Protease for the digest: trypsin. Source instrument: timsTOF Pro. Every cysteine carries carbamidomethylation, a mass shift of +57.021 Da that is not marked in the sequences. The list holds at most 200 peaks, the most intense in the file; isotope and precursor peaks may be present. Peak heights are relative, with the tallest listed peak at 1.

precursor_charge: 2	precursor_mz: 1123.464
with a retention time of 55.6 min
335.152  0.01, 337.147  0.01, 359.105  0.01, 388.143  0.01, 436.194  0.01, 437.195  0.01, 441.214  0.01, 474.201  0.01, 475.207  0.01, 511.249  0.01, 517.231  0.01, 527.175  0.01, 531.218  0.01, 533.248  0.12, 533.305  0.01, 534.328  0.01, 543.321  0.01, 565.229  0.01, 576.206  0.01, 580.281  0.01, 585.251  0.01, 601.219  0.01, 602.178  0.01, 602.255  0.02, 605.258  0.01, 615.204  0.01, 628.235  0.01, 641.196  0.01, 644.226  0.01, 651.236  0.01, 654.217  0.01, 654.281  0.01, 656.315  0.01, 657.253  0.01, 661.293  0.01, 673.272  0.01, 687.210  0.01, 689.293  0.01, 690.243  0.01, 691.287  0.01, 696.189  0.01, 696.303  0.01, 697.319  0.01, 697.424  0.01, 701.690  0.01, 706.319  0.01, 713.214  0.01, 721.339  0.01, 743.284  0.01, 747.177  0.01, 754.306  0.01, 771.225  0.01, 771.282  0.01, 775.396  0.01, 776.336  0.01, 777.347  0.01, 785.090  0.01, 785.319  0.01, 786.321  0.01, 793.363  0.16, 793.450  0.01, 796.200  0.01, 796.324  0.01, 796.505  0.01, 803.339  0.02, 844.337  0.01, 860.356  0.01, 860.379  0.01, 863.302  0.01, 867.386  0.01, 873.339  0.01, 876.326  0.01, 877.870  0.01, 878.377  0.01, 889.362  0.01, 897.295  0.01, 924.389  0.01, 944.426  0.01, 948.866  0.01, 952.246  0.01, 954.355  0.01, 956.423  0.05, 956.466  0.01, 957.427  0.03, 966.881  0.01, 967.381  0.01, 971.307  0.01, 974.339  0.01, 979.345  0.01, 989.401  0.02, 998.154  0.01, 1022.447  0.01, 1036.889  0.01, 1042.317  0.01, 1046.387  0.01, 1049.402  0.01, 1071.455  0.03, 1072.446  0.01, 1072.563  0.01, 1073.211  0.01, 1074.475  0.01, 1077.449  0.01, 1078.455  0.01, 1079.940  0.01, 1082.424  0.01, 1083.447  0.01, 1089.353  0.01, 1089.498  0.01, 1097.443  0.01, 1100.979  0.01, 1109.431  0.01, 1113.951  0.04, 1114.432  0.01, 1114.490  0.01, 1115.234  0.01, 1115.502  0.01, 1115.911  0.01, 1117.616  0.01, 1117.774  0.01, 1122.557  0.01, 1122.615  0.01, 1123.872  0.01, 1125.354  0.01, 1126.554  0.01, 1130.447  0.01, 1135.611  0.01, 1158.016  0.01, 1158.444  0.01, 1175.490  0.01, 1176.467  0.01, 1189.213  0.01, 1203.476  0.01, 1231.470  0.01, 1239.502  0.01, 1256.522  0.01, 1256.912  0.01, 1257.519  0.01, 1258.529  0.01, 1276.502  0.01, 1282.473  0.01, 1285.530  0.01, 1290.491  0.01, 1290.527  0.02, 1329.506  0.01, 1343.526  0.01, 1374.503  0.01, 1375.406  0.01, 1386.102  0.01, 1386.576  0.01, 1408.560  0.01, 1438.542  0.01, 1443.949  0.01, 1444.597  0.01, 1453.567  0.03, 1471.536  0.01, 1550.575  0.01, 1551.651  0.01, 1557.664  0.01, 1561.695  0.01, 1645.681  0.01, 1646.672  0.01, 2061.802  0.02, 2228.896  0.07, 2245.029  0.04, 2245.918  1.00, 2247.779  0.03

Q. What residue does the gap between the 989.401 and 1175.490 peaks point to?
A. That is a gap of 186.089, so it matches tryptophan (W) (residue mass 186.079).

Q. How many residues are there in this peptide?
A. The peptide has 18 residues.

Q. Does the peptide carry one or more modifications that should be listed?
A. No modifications to list.

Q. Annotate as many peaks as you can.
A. 335.152: y2 +CR | 436.194: y3 +T | 533.248: y4 +P | 696.303: y5 +Y | 793.363: y6 +P | 956.423: y7 +Y | 1071.455: y8 +D | 1257.519: y9 +W | 1386.576: y10 +E | 1557.664: y12 +NG | 966.881: y15^2 +CQS | 2061.802: y16 +E | 474.201: b4 | 602.255: b5 +Q | 689.293: b6 +S | 803.339: b7 +N | 860.356: b8 +G | 989.401: b9 +E | 1175.490: b10 +W | 1290.491: b11 +D | 1453.567: b12 +Y | 776.336: y6-NH3 | 1239.502: y9-H2O | 877.870: y14-H2O^2 | 785.319: b7-H2O | 786.321: b7-NH3 | 1158.444: b10-NH3 | 661.293: a6 | 2245.918: parent | 388.143: int(SNGE) | 475.207: b4 isotope | 878.377: y14-H2O^2 isotope | 957.427: y7 isotope | 967.381: y15^2 isotope

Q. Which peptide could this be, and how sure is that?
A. AIECQSNGEWDYPYPTCR
Estimated confidence: confident, 99%

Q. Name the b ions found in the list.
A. b4, b5, b6, b7, b8, b9, b10, b11 and b12.

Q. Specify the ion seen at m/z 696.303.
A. Identity of m/z 696.303: y5 - the last 5 residues (YPTCR), charge 1+.

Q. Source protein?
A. Complement factor H like 4 isoform X1 (cfhl4, A0A9R0ANA8, Cyprinus carpio), residues 321 to 338; number of other genes with the same peptide: 6.

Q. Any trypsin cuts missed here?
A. No.